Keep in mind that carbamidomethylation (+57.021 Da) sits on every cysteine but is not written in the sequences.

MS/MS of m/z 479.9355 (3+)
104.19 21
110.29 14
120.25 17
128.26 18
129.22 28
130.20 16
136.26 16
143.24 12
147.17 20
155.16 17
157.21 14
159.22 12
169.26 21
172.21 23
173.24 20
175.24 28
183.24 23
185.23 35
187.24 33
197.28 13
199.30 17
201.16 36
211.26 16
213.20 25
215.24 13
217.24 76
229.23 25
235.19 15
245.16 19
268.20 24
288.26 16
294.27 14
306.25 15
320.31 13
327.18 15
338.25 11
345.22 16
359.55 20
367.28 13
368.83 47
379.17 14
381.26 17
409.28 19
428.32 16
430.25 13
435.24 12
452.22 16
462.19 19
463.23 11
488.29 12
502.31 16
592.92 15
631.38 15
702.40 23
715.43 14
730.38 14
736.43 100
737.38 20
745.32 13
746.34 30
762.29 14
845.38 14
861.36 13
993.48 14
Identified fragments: y1+ (175.24); y2+ (288.26); y3++ (201.16); y4+ (502.31); y6+ (736.43); y6++ (368.83); y9+ (993.48); b2+ (245.16); b7+ (702.40); y1-H2O+ (157.21); a2+ (217.24); imm(H) (110.29); y6+ M+1 (737.38)
Likeliest peptide: MLAESGIPHTLLR [very strong]
Elemental formula: C63H108N18O18S; Precursor mass error: +2.6 ppm; Matched intensity: 32%; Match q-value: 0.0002; Order not shown by the fragments: M1-L2, A3-E4, S5-I7, P8-H9

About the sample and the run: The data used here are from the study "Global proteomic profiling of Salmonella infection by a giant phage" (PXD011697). Sample species: Salmonella phage SPN3US. Recorded for this sample: material: cells; medium: M9CA medium with glucose. Digestion enzyme: trypsin. Instrument used: Orbitrap Fusion Lumos. Fragment m/z values are accurate only to about 0.5.